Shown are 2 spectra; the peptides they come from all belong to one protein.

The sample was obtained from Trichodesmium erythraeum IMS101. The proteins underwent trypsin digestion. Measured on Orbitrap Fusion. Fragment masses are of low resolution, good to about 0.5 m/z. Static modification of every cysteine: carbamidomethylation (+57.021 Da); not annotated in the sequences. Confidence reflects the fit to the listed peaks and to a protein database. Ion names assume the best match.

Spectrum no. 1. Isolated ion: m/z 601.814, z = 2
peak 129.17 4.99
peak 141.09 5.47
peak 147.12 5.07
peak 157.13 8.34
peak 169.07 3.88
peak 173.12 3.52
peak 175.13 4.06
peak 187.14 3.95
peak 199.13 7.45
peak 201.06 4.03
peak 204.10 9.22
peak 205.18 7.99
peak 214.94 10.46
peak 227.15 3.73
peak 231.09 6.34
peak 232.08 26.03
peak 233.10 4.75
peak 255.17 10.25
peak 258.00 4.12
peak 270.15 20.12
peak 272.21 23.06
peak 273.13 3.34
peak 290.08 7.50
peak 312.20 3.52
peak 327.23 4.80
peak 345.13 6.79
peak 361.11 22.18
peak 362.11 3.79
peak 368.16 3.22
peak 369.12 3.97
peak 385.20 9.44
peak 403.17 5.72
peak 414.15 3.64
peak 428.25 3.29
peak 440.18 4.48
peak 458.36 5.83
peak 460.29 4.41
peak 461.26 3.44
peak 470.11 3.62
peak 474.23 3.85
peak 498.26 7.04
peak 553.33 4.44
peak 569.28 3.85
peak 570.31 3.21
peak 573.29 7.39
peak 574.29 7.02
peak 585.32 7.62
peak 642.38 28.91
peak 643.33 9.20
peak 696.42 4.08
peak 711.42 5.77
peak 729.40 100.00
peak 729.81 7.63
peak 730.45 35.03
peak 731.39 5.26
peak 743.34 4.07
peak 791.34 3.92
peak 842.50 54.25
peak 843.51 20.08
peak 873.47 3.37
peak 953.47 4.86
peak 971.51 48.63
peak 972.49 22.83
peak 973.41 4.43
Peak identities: 175.13 (y1), 272.21 (y2), 385.20 (y3), 498.26 (y4), 585.32 (y5), 642.38 (y6), 729.40 (y7), 842.50 (y8), 971.51 (y9), 232.08 (b2), 361.11 (b3), 474.23 (b4), 157.13 (y1-H2O), 255.17 (y2-NH3), 711.42 (y7-H2O), 953.47 (y9-H2O), 204.10 (a2), 362.11 (b3 M+1), 643.33 (y6 M+1), 843.51 (y8 M+1), 972.49 (y9 M+1)
Plausible peptides:
- ACEISGSIIPR: 0.99

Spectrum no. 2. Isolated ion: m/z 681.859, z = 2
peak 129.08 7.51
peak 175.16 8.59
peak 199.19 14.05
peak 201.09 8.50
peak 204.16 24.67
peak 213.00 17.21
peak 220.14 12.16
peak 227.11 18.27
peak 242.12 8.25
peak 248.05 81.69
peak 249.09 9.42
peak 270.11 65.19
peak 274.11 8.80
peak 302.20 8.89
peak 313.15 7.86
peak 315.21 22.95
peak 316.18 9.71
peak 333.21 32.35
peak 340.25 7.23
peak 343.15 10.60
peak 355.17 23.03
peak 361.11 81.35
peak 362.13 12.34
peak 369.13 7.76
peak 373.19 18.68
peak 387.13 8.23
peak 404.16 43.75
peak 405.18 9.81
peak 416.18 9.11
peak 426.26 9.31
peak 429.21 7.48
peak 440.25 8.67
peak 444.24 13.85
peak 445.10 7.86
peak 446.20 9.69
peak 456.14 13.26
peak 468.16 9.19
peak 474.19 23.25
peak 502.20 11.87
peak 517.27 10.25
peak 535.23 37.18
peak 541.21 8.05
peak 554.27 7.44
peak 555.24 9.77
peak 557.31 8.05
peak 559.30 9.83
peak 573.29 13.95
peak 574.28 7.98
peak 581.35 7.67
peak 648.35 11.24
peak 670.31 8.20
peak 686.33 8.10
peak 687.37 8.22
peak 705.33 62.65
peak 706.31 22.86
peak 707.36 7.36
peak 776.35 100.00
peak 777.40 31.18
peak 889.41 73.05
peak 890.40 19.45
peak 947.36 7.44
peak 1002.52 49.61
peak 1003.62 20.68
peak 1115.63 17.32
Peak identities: 204.16 (y2), 404.16 (y4), 535.23 (y5), 648.35 (y6), 705.33 (y7), 776.35 (y8), 889.41 (y9), 1002.52 (y10), 1115.63 (y11), 248.05 (b2), 361.11 (b3), 474.19 (b4), 129.08 (y1-H2O), 387.13 (y4-NH3), 343.15 (b3-H2O), 456.14 (b4-H2O), 220.14 (a2), 446.20 (a4), 559.30 (a5), 333.21 (y3 or a3), 687.37 (a7 or y7-H2O), 362.13 (b3 M+1), 405.18 (y4 M+1), 706.31 (y7 M+1), 777.40 (y8 M+1), 890.40 (y9 M+1), 1003.62 (y10 M+1)
Plausible peptides:
- SCILLAGLMAEGK: 0.99

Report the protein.
3-phosphoshikimate 1-carboxyvinyltransferase (aroA, Q10VA4).

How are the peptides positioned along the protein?
SCILLAGLMAEGK (200-212), ACEISGSIIPR (332-342).

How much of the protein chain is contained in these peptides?
covered=24; length=462 residues; coverage=5%